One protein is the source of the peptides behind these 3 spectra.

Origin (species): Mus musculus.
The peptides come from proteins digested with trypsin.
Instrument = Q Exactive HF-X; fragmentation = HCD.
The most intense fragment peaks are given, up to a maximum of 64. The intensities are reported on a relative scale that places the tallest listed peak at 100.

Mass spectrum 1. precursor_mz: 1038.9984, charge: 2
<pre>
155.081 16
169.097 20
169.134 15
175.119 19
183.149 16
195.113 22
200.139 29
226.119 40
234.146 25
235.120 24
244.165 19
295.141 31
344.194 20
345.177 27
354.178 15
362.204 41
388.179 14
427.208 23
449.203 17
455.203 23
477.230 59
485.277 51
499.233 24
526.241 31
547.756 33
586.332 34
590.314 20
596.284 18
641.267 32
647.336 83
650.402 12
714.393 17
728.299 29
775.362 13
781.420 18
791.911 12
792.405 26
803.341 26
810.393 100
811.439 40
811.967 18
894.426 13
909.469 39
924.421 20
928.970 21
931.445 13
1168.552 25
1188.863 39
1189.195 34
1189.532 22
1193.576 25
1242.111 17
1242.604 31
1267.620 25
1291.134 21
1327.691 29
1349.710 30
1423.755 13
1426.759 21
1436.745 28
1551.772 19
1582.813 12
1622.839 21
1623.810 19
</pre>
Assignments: y7 810.39 | y6 647.34 | y4 477.23 | y3 362.20 | y8 909.47 | b6 641.27 | b5 526.24 | y12 1349.71 | b7 728.30 | y13 1436.75 | y3-NH3 345.18 | b11 1168.55 | y2 234.15 | b12 1267.62 | internal PH 235.12 | a4 427.21 | b4 455.20 | y17^2 928.97 | b9 924.42 | y5 590.31 | y3-H2O 344.19 | y14 1551.77 | internal YGLD 449.20 | internal GP 155.08
Proposed peptide: YGPHADSPVLMVYGLDQSK, probability 90%

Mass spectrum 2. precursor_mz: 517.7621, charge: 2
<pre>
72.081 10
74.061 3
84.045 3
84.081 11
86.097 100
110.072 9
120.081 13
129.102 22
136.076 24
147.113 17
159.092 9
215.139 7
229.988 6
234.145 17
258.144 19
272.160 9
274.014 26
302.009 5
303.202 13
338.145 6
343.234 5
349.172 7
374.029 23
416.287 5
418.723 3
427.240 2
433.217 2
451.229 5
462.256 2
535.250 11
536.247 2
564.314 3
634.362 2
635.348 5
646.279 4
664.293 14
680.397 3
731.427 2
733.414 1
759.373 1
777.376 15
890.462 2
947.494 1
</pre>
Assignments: immonium L/I 86.10 | y1-H2O 129.10 | b3 258.14 | y2 234.15 | y1 147.11 | y6 777.38 | y5 664.29 | y4 535.25 | immonium K-NH3 84.08 | immonium W 159.09 | y3 349.17 | y5-H2O 646.28 | immonium E-H2O 84.05 | y7 890.46 | y6-H2O 759.37
Proposed peptide: SGLLEWDSK, probability 99%

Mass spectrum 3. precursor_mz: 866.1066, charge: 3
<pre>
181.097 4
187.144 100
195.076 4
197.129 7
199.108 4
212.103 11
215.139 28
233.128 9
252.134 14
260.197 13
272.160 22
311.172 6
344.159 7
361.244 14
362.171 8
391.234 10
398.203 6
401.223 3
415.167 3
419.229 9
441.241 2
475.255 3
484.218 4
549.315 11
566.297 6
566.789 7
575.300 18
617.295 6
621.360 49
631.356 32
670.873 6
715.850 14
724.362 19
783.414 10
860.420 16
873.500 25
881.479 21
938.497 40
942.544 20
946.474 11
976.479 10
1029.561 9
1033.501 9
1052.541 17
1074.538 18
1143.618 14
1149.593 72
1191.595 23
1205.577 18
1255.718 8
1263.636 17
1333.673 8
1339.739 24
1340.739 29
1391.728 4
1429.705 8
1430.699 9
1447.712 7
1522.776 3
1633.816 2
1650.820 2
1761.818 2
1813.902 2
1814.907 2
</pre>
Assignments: a2 187.14 | y10 1149.59 | y5 621.36 | y8 938.50 | b2 215.14 | y20^2 1191.60 | b3 272.16 | y7 881.48 | b12^2 724.36 | b10 1205.58 | y10^2 575.30 | b9 1074.54 | y11 1263.64 | y9 1052.54 | b12-NH3^2 715.85 | y3 361.24 | y2 260.20 | internal NP 212.10 | b8 946.47 | a4 391.23 | b7 783.41 | b12-NH3 1430.70 | b4 419.23 | b11 1333.67 | b12-H2O 1429.71 | internal PYT 362.17 | b2-H2O 197.13 | internal PYT-H2O 344.16 | b12 1447.71 | y10-NH3^2 566.79 | y10-H2O^2 566.30 | y12 1391.73 | b4-H2O 401.22 | y13 1522.78 | internal PYTL 475.26 | y7^2 441.24 | y15 isotope 1814.91 | y14 1650.82 | y15 1813.90 | y14-NH3 1633.82
Proposed peptide: TLGFLNHYQMKNPNGPYPYTLK, probability 99%

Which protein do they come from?
Heterogeneous nuclear ribonucleoprotein L (Hnrnpl, Q8R081).

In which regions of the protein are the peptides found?
YGPHADSPVLMVYGLDQSK (372-390), SGLLEWDSK (541-549), TLGFLNHYQMKNPNGPYPYTLK (555-576).

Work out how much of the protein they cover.
Coverage: 50 of 586 residues, 9%.